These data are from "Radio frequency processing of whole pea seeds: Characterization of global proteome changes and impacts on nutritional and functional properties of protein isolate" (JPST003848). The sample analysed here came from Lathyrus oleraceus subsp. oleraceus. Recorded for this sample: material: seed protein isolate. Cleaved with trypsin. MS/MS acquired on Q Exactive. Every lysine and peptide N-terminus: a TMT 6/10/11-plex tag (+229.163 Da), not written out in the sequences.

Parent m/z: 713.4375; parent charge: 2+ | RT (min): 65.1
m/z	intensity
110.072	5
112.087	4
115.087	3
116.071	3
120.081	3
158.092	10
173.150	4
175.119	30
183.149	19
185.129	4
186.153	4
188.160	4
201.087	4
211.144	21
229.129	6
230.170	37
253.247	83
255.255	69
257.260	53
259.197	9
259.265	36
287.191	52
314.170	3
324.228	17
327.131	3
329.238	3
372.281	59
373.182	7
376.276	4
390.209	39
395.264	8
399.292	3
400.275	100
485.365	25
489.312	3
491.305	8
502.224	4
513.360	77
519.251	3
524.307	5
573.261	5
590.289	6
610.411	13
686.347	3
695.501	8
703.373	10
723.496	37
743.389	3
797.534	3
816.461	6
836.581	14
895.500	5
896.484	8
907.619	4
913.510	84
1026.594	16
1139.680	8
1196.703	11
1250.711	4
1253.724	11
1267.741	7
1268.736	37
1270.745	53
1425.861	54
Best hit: GLIPILAEGSAR
How sure: high, 99%
Mods: only the fixed ones
Monoisotopic mass: 1424.8554 Da
Mass error: +3.5 ppm
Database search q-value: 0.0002
Protein match: Pyruvate kinase (KIW84_011328, A0A9D4YNY4)
Location: 451-462
Taxon: Pisum sativum
Neutral mass: 1424.860 Da
Residues the ladder does not order: G9-A11
Assignments:
b2: 400.275
y9: 913.510
b3: 513.360
a2: 372.281
prec: 1425.861
b1: 287.191
y4: 390.209
b5: 723.496
intact tag: 230.170
y1: 175.119
a3: 485.365
int IP: 211.144
int IP-CO: 183.149
int LIP: 324.228
y10: 1026.594
b6: 836.581
b4: 610.411
y1-NH3: 158.092
y7: 703.373
a1: 259.197
a5: 695.501
y9-NH3: 896.484
int PILA: 395.264
y11: 1139.680
y4-NH3: 373.182
y2-NH3: 229.129
y8: 816.461
y6: 590.289
y9-H2O: 895.500
int PILAE: 524.307
y6-NH3: 573.261
b7: 907.619
int LA: 185.129
int AE: 201.087
imm(R-NH3): 112.087
y5-NH3: 502.224
y7-NH3: 686.347
int LAE: 314.170
y5: 519.251